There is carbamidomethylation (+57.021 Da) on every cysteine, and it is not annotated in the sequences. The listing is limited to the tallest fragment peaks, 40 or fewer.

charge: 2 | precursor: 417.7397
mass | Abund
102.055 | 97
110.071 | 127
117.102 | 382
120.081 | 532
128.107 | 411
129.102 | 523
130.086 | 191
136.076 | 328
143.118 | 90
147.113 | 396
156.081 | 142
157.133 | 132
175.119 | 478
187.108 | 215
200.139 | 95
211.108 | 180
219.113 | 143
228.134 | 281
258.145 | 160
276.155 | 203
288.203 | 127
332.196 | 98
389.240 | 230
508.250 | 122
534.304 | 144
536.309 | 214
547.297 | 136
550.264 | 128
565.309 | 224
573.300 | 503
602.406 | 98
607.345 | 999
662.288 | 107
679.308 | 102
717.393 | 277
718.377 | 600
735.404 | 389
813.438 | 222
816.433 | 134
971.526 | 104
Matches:
- VQAFLEK: 99%
PTMs: none
Calculated mass: 833.4647 Da
Precursor error: +0.2 ppm
Bond coverage: 6 of 6
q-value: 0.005
Order not shown by the fragments: none
Peak assignments:
147.113  y1 +K
276.155  y2 +E
389.240  y3 +L
536.309  y4 +F
607.345  y5 +A
735.404  y6 +Q
228.134  b2 +VQ
129.102  y1-18
130.086  y1-17
258.145  y2-18
717.393  y6-18
718.377  y6-17
211.108  b2-17
200.139  a2
219.113  int. AF
332.196  int. AFL
102.055  Imm-E
120.081  Imm-F

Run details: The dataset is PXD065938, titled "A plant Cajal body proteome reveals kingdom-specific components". The sample was prepared from Nicotiana benthamiana. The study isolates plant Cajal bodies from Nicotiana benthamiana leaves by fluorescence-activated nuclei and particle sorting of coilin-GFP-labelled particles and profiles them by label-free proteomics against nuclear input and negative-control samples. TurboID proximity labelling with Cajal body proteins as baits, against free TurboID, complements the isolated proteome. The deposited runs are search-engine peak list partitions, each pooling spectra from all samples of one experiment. Digestion was done with trypsin. Processing: isotope clusters collapsed and converted to charge 1; other peaks left as measured.